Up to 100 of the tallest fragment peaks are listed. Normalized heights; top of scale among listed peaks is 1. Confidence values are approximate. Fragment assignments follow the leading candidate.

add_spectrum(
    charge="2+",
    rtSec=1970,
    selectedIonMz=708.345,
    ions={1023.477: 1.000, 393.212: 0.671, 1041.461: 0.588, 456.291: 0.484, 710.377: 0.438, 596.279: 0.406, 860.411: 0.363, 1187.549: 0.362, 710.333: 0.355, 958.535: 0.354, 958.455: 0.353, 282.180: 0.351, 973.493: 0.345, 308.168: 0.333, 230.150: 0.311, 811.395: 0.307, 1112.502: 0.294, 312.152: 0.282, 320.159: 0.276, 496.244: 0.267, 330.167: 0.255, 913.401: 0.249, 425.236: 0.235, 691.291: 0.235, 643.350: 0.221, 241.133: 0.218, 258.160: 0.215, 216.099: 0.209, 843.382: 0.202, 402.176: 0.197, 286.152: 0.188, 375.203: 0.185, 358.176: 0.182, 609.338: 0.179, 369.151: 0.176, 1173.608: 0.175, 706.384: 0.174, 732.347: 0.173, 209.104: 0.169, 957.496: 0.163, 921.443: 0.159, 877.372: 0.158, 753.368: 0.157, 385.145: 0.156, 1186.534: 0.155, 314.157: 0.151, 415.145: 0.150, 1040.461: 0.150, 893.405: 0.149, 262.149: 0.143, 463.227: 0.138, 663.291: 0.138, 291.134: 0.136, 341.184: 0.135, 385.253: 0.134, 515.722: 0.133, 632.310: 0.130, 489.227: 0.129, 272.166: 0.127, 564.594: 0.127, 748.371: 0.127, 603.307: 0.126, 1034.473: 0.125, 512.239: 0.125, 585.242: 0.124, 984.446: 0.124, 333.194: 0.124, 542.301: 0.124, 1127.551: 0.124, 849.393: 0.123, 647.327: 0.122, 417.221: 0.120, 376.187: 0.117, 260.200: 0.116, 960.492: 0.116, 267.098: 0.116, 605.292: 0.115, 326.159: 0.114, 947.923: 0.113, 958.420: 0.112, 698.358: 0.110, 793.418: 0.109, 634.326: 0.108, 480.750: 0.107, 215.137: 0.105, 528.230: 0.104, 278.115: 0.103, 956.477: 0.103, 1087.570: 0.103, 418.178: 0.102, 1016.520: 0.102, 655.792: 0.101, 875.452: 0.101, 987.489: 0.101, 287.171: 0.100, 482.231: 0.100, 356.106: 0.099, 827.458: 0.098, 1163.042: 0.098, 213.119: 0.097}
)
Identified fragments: y(2) +WK (333.194), y(4) +IY (609.338), y(6) +SD (811.395), y(8) +PD (1023.477), y(8)^2 (512.239), y(9) +Y (1186.534), b(2) +TK (230.150), b(3) +Y (393.212), b(5) +PD (605.292), b(3)-H2O (375.203), b(3)-NH3 (376.187)
Putative peptide: TKYPDSDIYWK, 0.99
Modified residues: none; Share of listed intensity explained: 17%; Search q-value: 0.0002; Observed mass: 1414.675 Da; Residues the ladder does not order: T1-K2, P4-D5, S6-D7, I8-Y9, W10-K11
Probable co-eluting peptide: IESLIQEDQNVK, charge 2, m/z 708.37; its peaks: b(3) (330.167), y(5) (603.307), y(6) (732.347), y(7) (860.411), y(8) (973.493), y(10) (1173.608)

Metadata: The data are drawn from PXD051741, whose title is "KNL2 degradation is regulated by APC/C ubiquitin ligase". Species sampled: Arabidopsis thaliana. The study asks how the kinetochore protein KNL2 is degraded in Arabidopsis and tests the role of the APC/C ubiquitin ligase. Tagged KNL2 was affinity-purified from Arabidopsis suspension cells, and the co-purified proteins were identified by gel-based LC-MS/MS to find interaction partners, including ubiquitin-pathway proteins. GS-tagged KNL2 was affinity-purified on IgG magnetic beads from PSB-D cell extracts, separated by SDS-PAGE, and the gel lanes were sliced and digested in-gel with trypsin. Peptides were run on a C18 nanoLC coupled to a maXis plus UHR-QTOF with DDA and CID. Sample conditions: extract: IgG bead affinity purification, in-gel tryptic digest. The proteins were cleaved with trypsin. The experiment used maXis as its mass spectrometer.